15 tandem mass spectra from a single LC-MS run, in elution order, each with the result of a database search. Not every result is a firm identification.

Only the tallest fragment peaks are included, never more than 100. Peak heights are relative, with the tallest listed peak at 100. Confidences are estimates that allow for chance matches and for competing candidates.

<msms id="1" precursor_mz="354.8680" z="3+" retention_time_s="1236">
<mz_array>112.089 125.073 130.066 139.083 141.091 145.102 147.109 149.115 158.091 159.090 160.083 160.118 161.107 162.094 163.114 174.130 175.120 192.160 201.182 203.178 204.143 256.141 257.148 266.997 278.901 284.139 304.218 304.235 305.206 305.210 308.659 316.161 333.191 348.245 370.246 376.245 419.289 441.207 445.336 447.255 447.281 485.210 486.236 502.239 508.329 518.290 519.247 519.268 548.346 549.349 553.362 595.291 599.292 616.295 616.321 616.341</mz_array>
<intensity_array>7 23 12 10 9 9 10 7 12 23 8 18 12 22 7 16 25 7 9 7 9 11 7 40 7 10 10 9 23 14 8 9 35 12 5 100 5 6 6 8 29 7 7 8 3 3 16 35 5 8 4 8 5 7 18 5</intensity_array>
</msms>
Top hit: [iTRAQ8plex]-AAPWGTR (80%); else other (20%)
Identified fragments:
158.091: y(1)-NH3
159.090: immonium W
175.120: y(1)
284.139: int PW
305.210: whole tag
308.659: y(5)++
316.161: y(3)-NH3
333.191: y(3)
376.245: b(1)
419.289: a(2)
447.281: b(2)
502.239: y(4)-NH3
519.268: y(4)
599.292: y(5)-NH3
616.321: y(5)

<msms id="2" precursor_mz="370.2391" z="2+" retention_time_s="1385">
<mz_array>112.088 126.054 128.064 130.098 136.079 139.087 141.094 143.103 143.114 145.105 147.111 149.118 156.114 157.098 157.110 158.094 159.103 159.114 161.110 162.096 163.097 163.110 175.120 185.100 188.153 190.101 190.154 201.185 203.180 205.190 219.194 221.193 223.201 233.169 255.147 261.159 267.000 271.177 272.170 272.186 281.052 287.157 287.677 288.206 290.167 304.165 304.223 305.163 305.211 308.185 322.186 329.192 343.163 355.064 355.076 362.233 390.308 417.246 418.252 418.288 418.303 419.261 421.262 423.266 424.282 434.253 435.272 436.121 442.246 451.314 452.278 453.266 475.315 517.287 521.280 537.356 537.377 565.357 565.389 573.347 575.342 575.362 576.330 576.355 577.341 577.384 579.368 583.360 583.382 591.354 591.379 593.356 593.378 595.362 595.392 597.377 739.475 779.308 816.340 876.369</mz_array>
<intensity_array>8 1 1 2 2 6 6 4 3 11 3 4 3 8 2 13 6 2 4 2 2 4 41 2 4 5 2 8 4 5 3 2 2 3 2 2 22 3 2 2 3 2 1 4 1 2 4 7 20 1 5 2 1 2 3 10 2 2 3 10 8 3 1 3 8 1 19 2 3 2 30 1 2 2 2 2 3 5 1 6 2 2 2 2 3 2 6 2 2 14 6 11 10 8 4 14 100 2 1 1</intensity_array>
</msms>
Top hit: not identified

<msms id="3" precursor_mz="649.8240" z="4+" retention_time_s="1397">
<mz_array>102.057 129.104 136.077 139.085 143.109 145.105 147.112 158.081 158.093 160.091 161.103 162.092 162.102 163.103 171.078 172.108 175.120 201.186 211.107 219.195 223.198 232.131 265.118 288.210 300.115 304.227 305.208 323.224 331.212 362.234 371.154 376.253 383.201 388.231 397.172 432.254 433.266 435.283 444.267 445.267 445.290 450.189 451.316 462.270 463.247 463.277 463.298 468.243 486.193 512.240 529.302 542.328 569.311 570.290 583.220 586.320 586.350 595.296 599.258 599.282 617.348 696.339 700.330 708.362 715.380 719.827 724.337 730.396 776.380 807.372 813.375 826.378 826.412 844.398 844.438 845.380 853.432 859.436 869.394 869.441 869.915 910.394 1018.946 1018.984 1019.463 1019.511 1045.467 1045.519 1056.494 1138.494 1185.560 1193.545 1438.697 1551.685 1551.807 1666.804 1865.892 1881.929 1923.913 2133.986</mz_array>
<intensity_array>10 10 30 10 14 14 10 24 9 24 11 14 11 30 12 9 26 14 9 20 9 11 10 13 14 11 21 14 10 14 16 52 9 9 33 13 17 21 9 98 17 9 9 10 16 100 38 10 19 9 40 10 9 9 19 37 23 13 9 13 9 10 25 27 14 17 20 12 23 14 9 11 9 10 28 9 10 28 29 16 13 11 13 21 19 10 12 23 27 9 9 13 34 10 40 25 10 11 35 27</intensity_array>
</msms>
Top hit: [iTRAQ8plex]-ASPPGEADLPRELDEEGPTVGR (90%)
Elemental formula: C103[13C]7H178N31[15N]O40; Backbone bonds with an ion: 10 of 21; Protein's organism: Felis catus
Identified fragments:
158.093: y(1)-NH3
175.120: y(1)
305.208: whole tag
331.212: y(3)
376.253: b(1)
383.201: int PRE
432.254: y(4)
435.283: a(2)
445.267: b(2)-H2O
463.277: b(2)
529.302: y(5)
542.328: b(3)-H2O
569.311: y(6)-NH3
586.320: y(6)
715.380: y(7)
826.412: y(8)-H2O
844.398: y(8)
1018.984: y(19)++
1865.892: y(17)-NH3
1881.929: b(15)
2133.986: y(20)

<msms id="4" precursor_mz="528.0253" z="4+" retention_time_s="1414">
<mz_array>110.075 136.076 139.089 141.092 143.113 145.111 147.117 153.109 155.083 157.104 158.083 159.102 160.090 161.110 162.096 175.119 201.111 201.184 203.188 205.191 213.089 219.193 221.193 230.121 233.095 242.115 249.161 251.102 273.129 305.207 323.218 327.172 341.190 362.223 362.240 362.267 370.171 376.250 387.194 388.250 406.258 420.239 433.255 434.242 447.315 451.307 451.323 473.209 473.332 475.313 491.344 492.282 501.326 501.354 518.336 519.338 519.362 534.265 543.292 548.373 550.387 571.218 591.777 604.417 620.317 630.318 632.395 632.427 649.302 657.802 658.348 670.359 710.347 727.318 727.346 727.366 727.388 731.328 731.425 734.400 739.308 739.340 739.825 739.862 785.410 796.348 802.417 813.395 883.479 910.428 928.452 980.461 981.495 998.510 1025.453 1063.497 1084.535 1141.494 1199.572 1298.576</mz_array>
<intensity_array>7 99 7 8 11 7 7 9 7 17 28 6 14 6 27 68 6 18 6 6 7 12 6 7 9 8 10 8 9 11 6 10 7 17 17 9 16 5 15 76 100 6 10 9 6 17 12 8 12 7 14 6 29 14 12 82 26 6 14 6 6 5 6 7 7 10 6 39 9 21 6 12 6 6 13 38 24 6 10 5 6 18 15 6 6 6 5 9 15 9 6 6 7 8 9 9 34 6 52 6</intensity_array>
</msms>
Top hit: no reliable match

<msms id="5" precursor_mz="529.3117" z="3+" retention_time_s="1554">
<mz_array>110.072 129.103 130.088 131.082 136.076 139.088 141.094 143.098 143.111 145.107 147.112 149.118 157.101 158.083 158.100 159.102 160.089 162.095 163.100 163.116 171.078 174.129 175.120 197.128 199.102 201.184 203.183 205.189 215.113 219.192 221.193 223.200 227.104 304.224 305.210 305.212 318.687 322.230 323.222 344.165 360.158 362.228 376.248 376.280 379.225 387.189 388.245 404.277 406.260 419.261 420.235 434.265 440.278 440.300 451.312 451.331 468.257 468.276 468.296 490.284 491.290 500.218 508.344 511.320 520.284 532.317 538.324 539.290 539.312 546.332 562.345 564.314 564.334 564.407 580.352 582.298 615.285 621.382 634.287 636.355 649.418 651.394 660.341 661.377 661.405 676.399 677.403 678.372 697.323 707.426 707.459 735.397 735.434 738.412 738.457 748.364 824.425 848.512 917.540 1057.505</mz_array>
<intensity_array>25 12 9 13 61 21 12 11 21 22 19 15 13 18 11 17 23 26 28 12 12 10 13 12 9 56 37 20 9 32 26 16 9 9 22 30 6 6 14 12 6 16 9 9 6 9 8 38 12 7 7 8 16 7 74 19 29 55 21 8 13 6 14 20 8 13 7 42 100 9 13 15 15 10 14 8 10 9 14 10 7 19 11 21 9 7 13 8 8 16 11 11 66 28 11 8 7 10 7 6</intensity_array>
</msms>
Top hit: unidentified

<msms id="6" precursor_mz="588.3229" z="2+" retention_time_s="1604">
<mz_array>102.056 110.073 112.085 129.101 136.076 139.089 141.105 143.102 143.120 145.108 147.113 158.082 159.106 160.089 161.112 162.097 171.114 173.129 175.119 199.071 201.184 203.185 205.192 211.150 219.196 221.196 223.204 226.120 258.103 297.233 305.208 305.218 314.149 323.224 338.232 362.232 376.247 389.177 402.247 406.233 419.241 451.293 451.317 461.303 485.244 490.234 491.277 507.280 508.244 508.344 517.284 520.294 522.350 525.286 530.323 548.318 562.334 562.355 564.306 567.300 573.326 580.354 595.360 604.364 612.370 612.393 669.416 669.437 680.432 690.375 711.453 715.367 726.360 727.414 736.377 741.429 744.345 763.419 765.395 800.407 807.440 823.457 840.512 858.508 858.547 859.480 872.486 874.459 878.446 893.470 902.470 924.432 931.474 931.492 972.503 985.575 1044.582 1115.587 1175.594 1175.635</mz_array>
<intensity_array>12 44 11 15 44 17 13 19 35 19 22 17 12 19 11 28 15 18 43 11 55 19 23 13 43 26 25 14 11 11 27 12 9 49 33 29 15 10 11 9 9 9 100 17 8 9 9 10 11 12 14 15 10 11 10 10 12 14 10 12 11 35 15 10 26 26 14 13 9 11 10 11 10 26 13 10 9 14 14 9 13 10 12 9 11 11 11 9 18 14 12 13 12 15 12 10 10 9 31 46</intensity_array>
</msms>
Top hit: no peptide assigned

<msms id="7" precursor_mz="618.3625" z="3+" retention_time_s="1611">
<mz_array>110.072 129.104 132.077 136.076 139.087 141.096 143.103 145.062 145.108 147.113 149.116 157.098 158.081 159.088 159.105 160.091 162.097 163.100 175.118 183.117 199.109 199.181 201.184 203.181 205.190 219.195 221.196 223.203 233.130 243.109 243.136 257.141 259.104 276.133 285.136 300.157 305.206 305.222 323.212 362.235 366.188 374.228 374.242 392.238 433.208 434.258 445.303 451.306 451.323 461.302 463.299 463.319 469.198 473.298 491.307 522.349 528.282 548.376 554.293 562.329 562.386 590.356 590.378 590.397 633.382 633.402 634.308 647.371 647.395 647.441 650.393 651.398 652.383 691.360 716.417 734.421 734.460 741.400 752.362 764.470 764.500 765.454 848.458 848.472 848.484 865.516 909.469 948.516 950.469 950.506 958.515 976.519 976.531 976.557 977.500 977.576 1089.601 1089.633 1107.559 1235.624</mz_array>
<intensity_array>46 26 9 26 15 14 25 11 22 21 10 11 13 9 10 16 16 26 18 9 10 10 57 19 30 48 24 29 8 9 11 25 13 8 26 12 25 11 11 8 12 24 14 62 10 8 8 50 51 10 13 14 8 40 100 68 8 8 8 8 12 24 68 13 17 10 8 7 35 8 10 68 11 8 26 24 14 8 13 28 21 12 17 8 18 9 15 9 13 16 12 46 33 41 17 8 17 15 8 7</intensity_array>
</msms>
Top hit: no peptide assigned

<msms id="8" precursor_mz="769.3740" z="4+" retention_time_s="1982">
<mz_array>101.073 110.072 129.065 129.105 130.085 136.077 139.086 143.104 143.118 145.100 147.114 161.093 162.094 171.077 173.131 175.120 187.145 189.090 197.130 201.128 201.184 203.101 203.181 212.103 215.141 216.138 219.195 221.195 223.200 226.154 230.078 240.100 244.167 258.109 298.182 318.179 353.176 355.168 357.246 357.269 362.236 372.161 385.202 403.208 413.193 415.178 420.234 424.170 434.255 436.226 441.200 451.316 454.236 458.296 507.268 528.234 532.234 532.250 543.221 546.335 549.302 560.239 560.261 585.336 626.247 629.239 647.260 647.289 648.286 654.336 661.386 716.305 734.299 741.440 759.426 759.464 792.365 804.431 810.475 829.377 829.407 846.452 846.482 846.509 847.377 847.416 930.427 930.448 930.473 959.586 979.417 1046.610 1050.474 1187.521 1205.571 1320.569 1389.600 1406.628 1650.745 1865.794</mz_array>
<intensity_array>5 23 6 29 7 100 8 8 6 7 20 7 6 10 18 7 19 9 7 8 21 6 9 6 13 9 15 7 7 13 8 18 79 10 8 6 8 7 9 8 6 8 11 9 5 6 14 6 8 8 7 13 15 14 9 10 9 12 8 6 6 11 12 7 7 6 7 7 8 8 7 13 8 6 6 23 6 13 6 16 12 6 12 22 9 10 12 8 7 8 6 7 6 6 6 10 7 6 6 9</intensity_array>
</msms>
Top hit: unidentified

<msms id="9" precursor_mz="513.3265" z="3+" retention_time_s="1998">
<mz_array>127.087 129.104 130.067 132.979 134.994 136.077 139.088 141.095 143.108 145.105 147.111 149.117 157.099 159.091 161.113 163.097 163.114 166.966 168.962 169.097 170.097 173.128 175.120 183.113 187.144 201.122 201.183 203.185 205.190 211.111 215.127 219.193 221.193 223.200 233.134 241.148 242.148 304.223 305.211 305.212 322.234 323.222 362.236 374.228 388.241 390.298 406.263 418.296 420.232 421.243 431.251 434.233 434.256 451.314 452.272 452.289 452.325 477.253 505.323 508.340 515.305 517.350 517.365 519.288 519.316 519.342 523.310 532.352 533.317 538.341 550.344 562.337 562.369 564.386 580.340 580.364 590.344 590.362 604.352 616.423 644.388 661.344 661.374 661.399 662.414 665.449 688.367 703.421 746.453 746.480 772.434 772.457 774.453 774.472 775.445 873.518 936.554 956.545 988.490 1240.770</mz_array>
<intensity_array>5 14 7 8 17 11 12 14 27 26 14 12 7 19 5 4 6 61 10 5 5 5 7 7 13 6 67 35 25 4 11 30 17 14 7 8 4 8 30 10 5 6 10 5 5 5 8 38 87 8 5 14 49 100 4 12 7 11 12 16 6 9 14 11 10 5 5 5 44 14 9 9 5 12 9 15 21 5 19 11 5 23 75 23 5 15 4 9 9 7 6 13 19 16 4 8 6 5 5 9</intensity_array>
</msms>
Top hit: [iTRAQ8plex]-EVAGLVTLK[iTRAQ8plex] (90%)
Elemental formula: C56[13C]14H124N16[15N]2O19; Backbone bonds with an ion: 8 of 8; Protein's organism: Felis catus
Identified fragments:
242.148: int AGL
305.211: whole tag
406.263: a(1)
434.256: b(1)
451.314: y(1)
505.323: a(2)
515.305: b(2)-H2O
533.317: b(2)
564.386: y(2)
604.352: b(3)
661.374: b(4)
665.449: y(3)
774.472: b(5)
873.518: b(6)
956.545: b(7)-H2O

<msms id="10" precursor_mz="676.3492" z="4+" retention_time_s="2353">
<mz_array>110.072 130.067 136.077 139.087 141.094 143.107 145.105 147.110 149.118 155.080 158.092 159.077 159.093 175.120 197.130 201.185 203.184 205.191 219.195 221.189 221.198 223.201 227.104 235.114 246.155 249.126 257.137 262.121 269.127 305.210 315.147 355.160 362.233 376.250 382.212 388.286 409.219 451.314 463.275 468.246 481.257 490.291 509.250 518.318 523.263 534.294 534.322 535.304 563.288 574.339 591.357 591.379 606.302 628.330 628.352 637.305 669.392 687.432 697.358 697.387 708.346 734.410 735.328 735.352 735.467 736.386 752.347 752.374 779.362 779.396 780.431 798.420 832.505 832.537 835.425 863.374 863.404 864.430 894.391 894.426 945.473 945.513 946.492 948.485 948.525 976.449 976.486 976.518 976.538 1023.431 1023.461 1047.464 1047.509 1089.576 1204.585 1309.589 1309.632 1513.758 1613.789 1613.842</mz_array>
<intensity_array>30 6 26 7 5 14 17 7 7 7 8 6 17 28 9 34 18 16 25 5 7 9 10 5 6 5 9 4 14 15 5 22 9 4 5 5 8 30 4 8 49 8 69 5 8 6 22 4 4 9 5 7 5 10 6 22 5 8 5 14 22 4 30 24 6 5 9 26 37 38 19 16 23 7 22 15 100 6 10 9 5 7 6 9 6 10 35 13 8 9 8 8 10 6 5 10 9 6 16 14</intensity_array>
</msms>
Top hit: unidentified

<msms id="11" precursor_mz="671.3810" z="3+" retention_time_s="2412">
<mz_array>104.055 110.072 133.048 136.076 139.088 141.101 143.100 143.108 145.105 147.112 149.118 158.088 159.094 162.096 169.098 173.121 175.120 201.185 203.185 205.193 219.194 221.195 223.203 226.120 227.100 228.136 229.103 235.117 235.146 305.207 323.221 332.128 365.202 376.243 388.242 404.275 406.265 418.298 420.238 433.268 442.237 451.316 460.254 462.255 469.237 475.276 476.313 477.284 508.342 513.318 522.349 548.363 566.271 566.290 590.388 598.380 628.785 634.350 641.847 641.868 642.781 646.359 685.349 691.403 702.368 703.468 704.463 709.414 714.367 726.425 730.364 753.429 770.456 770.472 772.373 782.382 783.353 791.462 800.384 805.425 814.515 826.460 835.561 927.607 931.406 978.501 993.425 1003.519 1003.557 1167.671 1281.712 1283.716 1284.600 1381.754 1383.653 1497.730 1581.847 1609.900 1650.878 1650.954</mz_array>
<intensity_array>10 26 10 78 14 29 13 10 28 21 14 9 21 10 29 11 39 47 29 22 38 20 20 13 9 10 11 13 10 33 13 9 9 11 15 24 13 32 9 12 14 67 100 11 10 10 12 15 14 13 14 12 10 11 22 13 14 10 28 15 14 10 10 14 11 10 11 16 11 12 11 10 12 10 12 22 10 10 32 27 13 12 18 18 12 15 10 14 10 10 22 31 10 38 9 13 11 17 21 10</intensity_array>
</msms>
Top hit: not identified

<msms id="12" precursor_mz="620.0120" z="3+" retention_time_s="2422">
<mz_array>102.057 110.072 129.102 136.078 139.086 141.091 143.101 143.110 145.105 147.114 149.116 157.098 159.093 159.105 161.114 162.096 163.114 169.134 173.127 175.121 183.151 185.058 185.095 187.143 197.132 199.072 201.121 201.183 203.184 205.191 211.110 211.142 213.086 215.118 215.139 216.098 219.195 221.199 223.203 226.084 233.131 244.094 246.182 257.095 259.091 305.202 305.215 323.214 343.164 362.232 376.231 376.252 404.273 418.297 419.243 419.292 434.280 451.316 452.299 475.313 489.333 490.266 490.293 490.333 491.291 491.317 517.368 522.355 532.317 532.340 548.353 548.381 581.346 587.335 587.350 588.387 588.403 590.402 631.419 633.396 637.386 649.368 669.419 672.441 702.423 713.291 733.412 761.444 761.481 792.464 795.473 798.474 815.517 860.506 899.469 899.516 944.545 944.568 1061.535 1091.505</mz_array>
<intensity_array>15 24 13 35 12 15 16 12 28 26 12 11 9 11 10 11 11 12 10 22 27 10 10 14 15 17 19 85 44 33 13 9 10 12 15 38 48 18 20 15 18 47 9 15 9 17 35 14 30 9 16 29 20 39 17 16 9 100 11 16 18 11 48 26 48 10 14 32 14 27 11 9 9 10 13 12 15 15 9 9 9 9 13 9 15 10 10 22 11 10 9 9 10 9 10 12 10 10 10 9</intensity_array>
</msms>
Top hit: unassigned

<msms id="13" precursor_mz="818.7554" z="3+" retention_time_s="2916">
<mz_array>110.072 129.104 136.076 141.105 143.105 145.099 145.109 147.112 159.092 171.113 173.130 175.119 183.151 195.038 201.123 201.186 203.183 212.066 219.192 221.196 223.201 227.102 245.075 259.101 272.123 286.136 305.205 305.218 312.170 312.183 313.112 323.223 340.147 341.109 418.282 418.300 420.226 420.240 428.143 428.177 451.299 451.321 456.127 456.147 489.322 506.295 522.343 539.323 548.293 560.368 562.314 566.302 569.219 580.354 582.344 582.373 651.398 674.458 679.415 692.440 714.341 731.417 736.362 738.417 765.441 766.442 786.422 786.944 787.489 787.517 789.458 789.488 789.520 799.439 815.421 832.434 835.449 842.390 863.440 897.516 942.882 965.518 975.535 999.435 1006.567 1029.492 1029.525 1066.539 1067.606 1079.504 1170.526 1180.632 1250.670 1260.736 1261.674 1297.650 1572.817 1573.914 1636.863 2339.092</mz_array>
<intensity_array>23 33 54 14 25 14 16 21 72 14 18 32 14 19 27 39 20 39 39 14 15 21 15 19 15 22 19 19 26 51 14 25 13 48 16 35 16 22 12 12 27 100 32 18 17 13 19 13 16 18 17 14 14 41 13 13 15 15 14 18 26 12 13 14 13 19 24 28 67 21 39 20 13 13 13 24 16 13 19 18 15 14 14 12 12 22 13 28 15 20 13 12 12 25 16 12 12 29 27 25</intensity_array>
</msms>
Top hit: not identified

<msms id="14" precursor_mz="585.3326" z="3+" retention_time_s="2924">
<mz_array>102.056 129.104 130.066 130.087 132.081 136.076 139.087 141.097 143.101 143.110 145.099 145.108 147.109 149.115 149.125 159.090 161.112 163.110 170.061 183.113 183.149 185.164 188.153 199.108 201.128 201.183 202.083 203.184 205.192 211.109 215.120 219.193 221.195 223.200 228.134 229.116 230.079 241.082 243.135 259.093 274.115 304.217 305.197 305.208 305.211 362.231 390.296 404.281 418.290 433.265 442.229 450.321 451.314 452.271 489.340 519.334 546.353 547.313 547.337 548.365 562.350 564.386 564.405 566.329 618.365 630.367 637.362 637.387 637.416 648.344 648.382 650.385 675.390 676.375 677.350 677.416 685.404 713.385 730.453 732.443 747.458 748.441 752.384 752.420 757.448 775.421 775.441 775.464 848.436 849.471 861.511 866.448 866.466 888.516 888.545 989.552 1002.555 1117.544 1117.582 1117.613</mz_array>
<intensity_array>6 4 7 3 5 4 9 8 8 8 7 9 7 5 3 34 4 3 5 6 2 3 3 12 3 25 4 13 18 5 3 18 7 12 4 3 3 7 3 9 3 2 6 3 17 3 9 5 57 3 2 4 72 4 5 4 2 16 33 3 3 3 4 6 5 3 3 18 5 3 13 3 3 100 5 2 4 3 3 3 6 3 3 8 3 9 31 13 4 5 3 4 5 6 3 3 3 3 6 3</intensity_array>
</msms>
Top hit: [iTRAQ8plex]-IEEVLNDWK[iTRAQ8plex] (98%)
Elemental formula: C66[13C]14H128N18[15N]2O23; Backbone bonds with an ion: 8 of 8; Protein's organism: Felis catus
Identified fragments:
159.090: immonium W
228.134: int LN
229.116: int EV
241.082: int EE-H2O
259.093: int EE
305.211: whole tag
390.296: a(1)
418.290: b(1)
442.229: int VLND
451.314: y(1)
519.334: a(2)
547.337: b(2)
637.387: y(2)
648.382: a(3)
676.375: b(3)
752.420: y(3)
757.448: b(4)-H2O
775.441: b(4)
848.436: y(4)-H2O
866.466: y(4)
888.545: b(5)
1002.555: b(6)
1117.613: b(7)

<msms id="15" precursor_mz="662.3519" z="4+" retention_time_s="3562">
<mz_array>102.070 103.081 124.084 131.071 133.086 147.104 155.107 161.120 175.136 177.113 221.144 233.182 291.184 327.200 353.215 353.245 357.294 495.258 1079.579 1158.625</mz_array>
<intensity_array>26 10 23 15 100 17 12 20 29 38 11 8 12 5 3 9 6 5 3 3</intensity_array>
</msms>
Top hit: no confident match

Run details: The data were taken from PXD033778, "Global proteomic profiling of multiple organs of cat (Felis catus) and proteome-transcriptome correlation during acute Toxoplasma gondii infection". The sample under study is from Felis catus. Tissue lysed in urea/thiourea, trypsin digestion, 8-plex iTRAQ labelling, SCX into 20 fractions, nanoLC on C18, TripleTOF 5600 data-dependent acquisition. Proteolytic enzyme: trypsin. The measurements were made on TripleTOF 5600.